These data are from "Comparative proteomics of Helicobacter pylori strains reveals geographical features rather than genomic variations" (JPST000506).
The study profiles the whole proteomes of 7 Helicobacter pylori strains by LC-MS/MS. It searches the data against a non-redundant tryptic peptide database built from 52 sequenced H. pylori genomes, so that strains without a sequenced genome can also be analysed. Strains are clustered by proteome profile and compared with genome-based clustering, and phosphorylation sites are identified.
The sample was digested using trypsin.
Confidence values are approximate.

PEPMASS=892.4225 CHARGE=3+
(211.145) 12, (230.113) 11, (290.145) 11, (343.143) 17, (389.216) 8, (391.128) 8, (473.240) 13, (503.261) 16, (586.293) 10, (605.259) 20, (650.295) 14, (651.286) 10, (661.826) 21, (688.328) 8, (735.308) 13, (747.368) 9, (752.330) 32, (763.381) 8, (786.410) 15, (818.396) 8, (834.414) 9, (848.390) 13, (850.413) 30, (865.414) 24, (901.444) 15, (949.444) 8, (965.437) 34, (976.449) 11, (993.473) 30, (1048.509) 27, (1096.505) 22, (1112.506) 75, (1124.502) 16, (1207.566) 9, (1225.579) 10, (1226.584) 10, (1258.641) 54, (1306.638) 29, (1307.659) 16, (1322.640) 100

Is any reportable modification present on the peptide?
Yes. Modification(s): oxidation on M5 and oxidation on M18.

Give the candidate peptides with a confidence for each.
ITNEM[Oxidation]FIQMTQPIFDSLM[Oxidation]NVDR
Certainty: secure
Could also be: none found

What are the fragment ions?
PI internal 211.145, TQ internal 230.113, y2 290.145, y3 389.216, NEM[Oxidation] internal 391.128, PIFD internal 473.240, y4 503.261, y5-CH4SO 586.293, b5 605.259, y5 650.295, y11 2+ 661.826, b6-CH4SO 688.328, b6-NH3 735.308, b6 752.330, y6 763.381, y7-CH4SO 786.410, b7-NH3 848.390, y7 850.413, b7 865.414, y8-CH4SO 901.444, y8 965.437, b8-NH3 976.449, b8 993.473, y9-CH4SO 1048.509, y9 1112.506, b9 1124.502, b10-H2O 1207.566, b10 1225.579, b10 isotope 1226.584, y11-CH4SO 1258.641, y11 1322.640

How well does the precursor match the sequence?
The calculated value is m/z 892.4220, and the resulting error is +0.6 ppm.